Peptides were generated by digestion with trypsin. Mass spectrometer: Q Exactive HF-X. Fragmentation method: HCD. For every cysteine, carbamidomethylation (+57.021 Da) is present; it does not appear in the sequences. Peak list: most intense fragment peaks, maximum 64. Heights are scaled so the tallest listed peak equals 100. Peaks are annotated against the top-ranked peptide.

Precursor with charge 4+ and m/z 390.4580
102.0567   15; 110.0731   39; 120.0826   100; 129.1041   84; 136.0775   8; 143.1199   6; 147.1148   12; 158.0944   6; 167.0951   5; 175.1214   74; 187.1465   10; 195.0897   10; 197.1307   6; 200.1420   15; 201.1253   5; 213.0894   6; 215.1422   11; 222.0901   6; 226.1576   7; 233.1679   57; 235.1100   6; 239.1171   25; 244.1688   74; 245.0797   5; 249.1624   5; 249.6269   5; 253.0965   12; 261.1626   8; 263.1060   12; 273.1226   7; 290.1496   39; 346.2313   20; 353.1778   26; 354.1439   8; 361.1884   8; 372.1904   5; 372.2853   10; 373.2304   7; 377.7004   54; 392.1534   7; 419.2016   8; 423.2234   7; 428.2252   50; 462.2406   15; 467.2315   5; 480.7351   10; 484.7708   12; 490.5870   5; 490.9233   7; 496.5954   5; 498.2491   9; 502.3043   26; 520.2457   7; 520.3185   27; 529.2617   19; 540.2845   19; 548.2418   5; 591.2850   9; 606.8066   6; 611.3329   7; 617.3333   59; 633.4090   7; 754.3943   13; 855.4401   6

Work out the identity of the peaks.
- 102.06: E immonium
- 110.07: H immonium
- 120.08: F immonium
- 158.09: y1-NH3
- 175.12: y1
- 187.15: internal LT-CO
- 197.13: internal LT-H2O
- 200.14: b2
- 215.14: internal LT
- 235.11: internal FD-CO
- 239.12: internal TH
- 245.08: internal DE
- 253.10: internal HD
- 263.11: internal FD
- 273.12: y2-NH3
- 290.15: y2
- 353.18: b9^3+
- 354.14: internal THD
- 372.19: y3-NH3
- 377.70: y6^2+
- 392.15: internal FDE
- 428.23: y7^2+
- 462.24: b4
- 467.23: internal LTHD
- 484.77: y8^2+
- 496.60: y12^3+
- 502.30: y4
- 520.25: internal KFDE
- 529.26: b9^2+
- 540.28: y9-H2O^2+
- 591.29: b5
- 606.81: y10^2+
- 617.33: y5
- 754.39: y6
- 855.44: y7

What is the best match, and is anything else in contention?
#1 AKFDELTHDLVDR [confident]

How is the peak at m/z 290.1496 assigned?
Identity of m/z 290.1496: y2 - the last 2 residues (DR), charge 1+.